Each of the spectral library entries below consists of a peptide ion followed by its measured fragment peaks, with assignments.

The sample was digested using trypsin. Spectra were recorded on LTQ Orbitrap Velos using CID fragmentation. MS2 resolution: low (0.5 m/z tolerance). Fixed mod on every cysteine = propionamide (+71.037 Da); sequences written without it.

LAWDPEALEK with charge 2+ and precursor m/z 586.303
185.08   78 [b2]
258.24   20 [y2-H2O]
276.15   21 [y2]
285.10   46
302.13   141
303.17   10
326.23   23
343.85   11
371.22   67 [b3]
373.29   14
389.34   22 [y3]
440.20   10
460.29   16 [y4]
486.11   513 [b4]
487.30   34 [b4 iso1]
494.39   999 [y8++]
529.94   85 [y9++]
563.62   13
577.46   60 [p-H2O++]
686.44   775 [y6]
687.47   151 [y6 iso1]
712.51   17
783.41   29
801.49   491 [y7]
802.50   106 [y7 iso1]
896.55   59 [b8]
897.64   17 [b8 iso1]
987.53   914 [y8]
988.53   233 [y8 iso1]
989.23   11
1025.57   45 [b9]
1026.51   25 [b9 iso1]
1058.67   76 [y9]
1059.66   16 [y9 iso1]
Confidence in the match: confident

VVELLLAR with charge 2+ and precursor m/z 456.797
171.09   139 [a2]
175.18   19 [y1]
199.09   205 [b2]
246.10   119 [y2]
270.07   45
328.21   100 [b3]
342.25   15
355.14   23
357.71   27 [y6++]
359.27   235 [y3]
371.37   14
383.21   38
396.24   13
407.14   23
408.04   12
412.16   12
413.34   26 [a4]
416.30   110
417.32   20
428.31   14
438.38   32
439.27   42
440.51   13
441.28   113 [b4]
447.17   39
447.89   53 [p-H2O++]
468.33   18
472.35   204 [y4]
496.26   47
525.41   11
526.40   24 [a5]
529.20   88
530.34   18
553.73   17
554.40   185 [b5]
573.79   13
584.19   11
585.46   222 [y5]
596.09   23
610.09   69
610.95   18
642.48   14
666.49   10
667.48   127 [b6]
696.49   16
714.51   999 [y6]
715.50   37 [y6 iso1]
738.54   36 [b7]
757.60   18
813.70   28
814.56   28
815.60   11
Confidence in the match: confident

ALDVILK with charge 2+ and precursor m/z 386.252
147.05   18 [y1]
157.07   182 [a2]
185.07   176 [b2]
260.19   24 [y2]
300.15   36 [b3]
326.09   13
350.90   20 [y6++]
368.22   43
369.19   30
371.28   12
373.29   33 [y3]
377.26   44 [p-H2O++]
399.22   15 [b4]
472.36   53 [y4]
512.32   31 [b5]
587.43   999 [y5]
588.45   31 [y5 iso1]
625.45   43 [b6]
700.55   34 [y6]
Confidence in the match: confident